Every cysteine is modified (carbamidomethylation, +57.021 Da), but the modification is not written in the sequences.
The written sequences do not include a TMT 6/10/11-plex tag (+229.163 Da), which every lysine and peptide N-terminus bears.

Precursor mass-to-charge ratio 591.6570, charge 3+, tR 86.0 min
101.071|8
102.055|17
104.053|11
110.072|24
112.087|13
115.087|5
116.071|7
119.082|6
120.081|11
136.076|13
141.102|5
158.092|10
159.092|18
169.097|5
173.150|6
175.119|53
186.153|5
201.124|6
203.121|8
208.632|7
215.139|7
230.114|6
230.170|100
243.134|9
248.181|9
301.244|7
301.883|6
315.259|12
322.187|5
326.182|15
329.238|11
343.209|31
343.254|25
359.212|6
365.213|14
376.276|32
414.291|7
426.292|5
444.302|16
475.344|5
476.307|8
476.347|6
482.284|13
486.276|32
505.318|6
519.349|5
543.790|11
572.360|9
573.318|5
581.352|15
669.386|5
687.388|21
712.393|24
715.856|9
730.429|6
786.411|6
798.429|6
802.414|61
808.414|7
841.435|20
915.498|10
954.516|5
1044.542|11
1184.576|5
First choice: LTQDDLEMVRPAR (99%)
Modified residues: only the fixed ones; Calculated mass: 1771.9454 Da; Precursor mass error: +2.1 ppm; Intensity explained: 70%; Bonds covered: 9 of 12; Protein: Titin (Ttn, A2ASS6); Position in protein: 33844-33856; Species: Mus musculus; Order not shown by the fragments: M8-R10, P11-A12
Fragment assignments:
y1	175.119
y3	343.209
y6^2	365.213
y8^2	486.276
y9^2	543.790
y12^2	715.856
b1	343.254
b2	444.302
b3	572.360
b4	687.388
b5	802.414
b6	915.498
b7	1044.542
y1-NH3	158.092
y3-NH3	326.182
y4-NH3	482.284
y5-NH3	581.352
y6-NH3	712.393
y7-NH3	841.435
y8-NH3	954.516
y10-NH3	1184.576
b2-H2O	426.292
a1	315.259
int. PA-CO	141.102
int. PA	169.097
int. LE-CO	215.139
int. TQ	230.114
int. LE	243.134
imm(Q)	101.071
imm(E)	102.055
imm(M)	104.053
imm(R-NH3)	112.087
tag ion	230.170

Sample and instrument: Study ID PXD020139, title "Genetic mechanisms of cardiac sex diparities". Species of origin: Mus musculus. Recorded for this sample: material: heart; mixed conditions: sexes and strains or genotypes in one TMT set; fraction: 3. Digested with trypsin. Peptides were fragmented with HCD and the spectra were recorded on Q Exactive HF.